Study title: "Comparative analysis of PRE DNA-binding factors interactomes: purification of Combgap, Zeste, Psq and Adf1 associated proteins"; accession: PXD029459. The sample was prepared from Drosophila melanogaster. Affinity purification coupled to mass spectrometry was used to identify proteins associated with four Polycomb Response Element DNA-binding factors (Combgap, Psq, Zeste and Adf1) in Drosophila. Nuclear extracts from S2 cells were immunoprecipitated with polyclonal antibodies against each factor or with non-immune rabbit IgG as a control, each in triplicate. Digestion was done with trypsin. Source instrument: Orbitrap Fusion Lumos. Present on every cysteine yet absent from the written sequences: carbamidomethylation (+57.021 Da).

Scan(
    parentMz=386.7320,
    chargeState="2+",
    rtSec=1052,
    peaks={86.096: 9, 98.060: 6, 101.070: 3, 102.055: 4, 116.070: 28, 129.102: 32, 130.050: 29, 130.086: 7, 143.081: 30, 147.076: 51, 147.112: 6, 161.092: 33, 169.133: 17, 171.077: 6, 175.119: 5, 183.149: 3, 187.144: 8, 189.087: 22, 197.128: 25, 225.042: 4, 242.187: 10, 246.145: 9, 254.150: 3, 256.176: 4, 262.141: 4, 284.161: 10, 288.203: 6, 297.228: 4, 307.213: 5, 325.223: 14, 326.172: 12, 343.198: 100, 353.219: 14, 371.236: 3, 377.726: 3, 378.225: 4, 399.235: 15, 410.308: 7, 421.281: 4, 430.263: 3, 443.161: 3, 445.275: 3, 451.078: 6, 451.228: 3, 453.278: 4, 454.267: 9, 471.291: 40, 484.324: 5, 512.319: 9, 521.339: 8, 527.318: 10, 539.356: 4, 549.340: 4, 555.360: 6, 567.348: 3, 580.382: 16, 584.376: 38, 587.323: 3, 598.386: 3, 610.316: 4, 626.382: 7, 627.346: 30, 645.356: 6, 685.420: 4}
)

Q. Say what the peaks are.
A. 86.096 immonium L/I, 101.070 immonium Q, 130.050 y1-NH3, 147.076 y1, 161.092 a2, 169.133 internal-PV-CO, 171.077 b2-H2O, 189.087 b2, 197.128 internal-PV, 242.187 internal-LK, 246.145 y2, 284.161 b3-H2O, 325.223 internal-KPV, 326.172 y3-NH3, 343.198 y3, 377.726 precursor-H2O++, 430.263 b4, 453.278 y4-H2O, 454.267 y4-NH3, 471.291 y4, 527.318 b5, 567.348 y5-NH3, 584.376 y5, 626.382 b6, 685.420 y6

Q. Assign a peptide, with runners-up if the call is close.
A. STLKPVQ
Estimated confidence: firm